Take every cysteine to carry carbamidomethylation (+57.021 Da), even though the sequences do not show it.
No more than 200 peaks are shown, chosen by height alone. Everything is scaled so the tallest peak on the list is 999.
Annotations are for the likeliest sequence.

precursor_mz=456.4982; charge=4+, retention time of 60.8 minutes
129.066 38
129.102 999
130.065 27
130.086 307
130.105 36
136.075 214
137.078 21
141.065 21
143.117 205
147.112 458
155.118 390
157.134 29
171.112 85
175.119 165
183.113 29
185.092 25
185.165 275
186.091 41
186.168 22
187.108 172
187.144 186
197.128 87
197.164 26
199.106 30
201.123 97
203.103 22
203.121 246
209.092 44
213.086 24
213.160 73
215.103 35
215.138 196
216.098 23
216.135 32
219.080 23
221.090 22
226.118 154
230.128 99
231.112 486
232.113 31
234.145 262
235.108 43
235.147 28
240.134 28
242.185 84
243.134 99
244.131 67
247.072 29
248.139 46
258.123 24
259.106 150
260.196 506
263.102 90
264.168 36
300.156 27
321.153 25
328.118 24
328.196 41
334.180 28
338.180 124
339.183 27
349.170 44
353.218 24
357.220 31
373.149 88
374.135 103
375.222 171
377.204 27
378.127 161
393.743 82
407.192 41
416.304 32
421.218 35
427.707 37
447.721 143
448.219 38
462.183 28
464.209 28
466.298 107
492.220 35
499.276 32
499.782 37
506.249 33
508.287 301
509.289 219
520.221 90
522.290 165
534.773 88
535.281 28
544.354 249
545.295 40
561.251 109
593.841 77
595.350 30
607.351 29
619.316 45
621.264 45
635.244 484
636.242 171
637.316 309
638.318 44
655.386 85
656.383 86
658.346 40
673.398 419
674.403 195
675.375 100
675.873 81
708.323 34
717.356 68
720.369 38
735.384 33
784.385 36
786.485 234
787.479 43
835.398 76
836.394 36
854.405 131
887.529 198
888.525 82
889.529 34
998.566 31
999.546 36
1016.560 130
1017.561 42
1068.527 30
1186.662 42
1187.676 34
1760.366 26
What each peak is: y1 +K at 147.11, y3 +LR at 416.30, y4 +Q at 544.35, y5 +E at 673.40, y6 +L at 786.49, y6²⁺ at 393.74, y7 +T at 887.53, y8 +E at 1016.56, y10 +GI at 1186.66, y10²⁺ at 593.84, y11²⁺ +Y at 675.38, b2 +VM at 231.11, y1-H2O at 129.10, y1-NH3 at 130.09, y4-NH3²⁺ at 264.17, y5-H2O at 655.39, y5-NH3 at 656.38, y5-H2O²⁺ at 328.20, y8-H2O at 998.57, y8-NH3 at 999.55, y8-H2O²⁺ at 499.78, a2 at 203.12, int GIE at 300.16, int DKY at 407.19, imm Y at 136.08, y1-H2O M+1 at 130.11, imm Y M+1 at 137.08, b2 M+1 at 232.11, y5 M+1 at 674.40, y11²⁺ M+1 at 675.87, y7 M+1 at 888.53, y7 M+2 at 889.53, y8 M+1 at 1017.56, y10 M+1 at 1187.68
Hits:
1) VMDKYGIETLEQLRK [95%]
Formula: C80H135N21O25S | Matched intensity: 39% | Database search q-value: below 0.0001 | Source protein: Dihydroorotate dehydrogenase (pyrD, A0AAX1K3T9) | Taxon: Streptococcus mutans | Precursor neutral mass: 1821.964 Da
Probable second peptide in the scan: QFDFDIK/2 at m/z 456.73, with y2 at 260.20, y3 at 375.22, y4 at 522.29, y5 at 637.32, y6 at 784.39

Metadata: The sample analysed here came from Streptococcus mutans serotype C. The enzyme used for digestion was trypsin. Spectra were acquired on Q Exactive HF.